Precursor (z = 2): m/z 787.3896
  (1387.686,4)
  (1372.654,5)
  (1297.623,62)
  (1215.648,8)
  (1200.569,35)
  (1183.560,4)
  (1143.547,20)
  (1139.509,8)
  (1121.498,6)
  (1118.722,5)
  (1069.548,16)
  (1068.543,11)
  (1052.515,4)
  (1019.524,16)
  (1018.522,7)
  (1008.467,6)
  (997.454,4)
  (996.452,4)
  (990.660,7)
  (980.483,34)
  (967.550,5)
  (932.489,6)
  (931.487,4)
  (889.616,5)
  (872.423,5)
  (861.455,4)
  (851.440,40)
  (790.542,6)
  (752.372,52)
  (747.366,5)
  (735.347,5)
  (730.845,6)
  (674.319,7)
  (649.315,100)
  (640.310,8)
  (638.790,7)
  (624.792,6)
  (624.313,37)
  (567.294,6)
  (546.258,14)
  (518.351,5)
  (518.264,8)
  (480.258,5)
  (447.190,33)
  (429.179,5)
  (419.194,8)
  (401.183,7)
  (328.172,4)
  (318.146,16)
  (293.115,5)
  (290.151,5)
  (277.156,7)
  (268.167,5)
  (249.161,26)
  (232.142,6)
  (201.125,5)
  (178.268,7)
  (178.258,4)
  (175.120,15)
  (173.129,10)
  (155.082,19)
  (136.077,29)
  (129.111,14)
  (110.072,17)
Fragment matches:
mz,ion
175.120,y1
480.258,y4
567.294,y5
624.313,y6
752.372,y7
851.440,y8
980.483,y9
1143.547,y10
1200.569,y11
1297.623,y12
649.315,y12^2+
730.845,y13^2+
277.156,b2
735.347,y7-17
640.310,y12-18^2+
249.161,a2
155.082,internal PG
293.115,internal YE
318.146,internal YPG
447.190,internal PGYE
546.258,internal PGYEV
674.319,internal PGYEVQ
136.077,immonium Y
Peptide: LYPGYEVQGSGTFR
Confidence: 99%
Modified residues: none; Molecular formula: C72H104N18O22; Precursor error: +4.7 ppm; Share of listed intensity explained: 68%; Backbone bonds with an ion: 11 of 13

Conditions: Organism(s): Rhizobium etli CFN 42. Experimental condition: strain: CFN42; material: bacteroids from root nodules; setting: symbiosis with Phaseolus vulgaris; time: 18 days post-inoculation. enzyme=trypsin. Instrument = LTQ; fragmentation = HCD.